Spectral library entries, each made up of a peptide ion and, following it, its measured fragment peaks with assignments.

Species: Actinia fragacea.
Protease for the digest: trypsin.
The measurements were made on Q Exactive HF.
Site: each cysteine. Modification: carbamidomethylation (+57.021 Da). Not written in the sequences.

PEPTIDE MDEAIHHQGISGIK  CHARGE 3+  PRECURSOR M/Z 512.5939
101.071,10 "Q immonium"
102.055,10 "E immonium"
104.053,100 "M immonium"
110.071,54 "H immonium"
120.080,12
128.106,5
129.065,6
129.102,50 "y1-H2O"
130.086,30 "y1-NH3"
133.043,8
136.075,24
143.117,5
147.112,44 "y1"
156.076,7
173.128,21 "IS-CO internal"
174.058,13
175.118,11
183.112,5 "IS-H2O internal"
187.143,5
201.068,18
201.085,6 "EA internal"
201.122,12 "IS internal"
217.081,10 "DE-CO internal"
219.079,20 "a2"
235.106,8
244.128,6
245.076,20 "DE internal"
247.074,23 "b2"
251.149,7 "IH internal"
260.196,7 "y2"
263.102,6
275.124,7 "HH internal"
275.207,10
316.113,27 "DEA internal"
317.217,8 "y3"
322.185,5 "AIH internal"
376.115,6 "b3"
404.248,14 "y4"
420.238,18 "y8^2"
462.744,7
488.767,42 "y9^2"
545.311,9 "y10^2"
560.337,5
561.339,6
564.260,5
566.255,10
573.266,7
574.353,18 "y6"
580.826,17 "y11^2"
636.343,14 "y12-H2O^2"
645.349,21 "y12^2"
658.312,5
685.390,6 "y7-NH3"
693.854,6 "y13-H2O^2"
694.357,8 "y13-H2O^2 iso1"
702.410,17 "y7"
702.861,57 "y13^2"
708.410,12
735.371,5
822.433,6
823.440,20
839.470,39 "y8"
924.484,16
976.527,22 "y9"
How sure: 0.99

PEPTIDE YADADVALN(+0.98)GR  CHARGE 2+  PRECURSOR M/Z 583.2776
102.055,3
110.071,6
120.081,12
127.050,3
129.102,11
130.086,4
133.043,19
136.075,100 "Y immonium"
147.112,8
157.097,8
157.133,5 "AL-CO internal"
159.076,3 "AD-CO internal"
173.128,9
175.118,9 "y1"
183.112,3
183.148,5
185.091,8
185.128,4 "AL internal"
187.071,3 "AD internal"
187.107,5
188.070,5
201.122,9
207.112,47 "a2"
211.102,4
211.114,4
212.066,3
216.097,3
218.059,12
232.140,60 "y2"
235.107,19 "b2"
261.155,3
286.138,4 "ADV internal"
302.097,9 "DAD internal"
330.139,4 "y3-NH3"
347.166,20 "y3"
350.133,18 "b3"
361.153,4
363.199,3
365.126,5
373.133,4 "ADAD internal"
383.136,25
460.249,12 "y4"
472.203,5
500.254,3
531.286,28 "y5"
536.198,4 "b5"
536.254,3
536.754,3
540.759,3
611.293,5
613.340,3
630.353,23 "y6"
682.328,11
708.271,3
745.380,20 "y7"
811.373,12
816.417,17 "y8"
882.411,10
931.444,43 "y9"
983.457,13
988.452,3
1002.478,15 "y10"
1036.516,3
1148.475,4
How sure: 0.99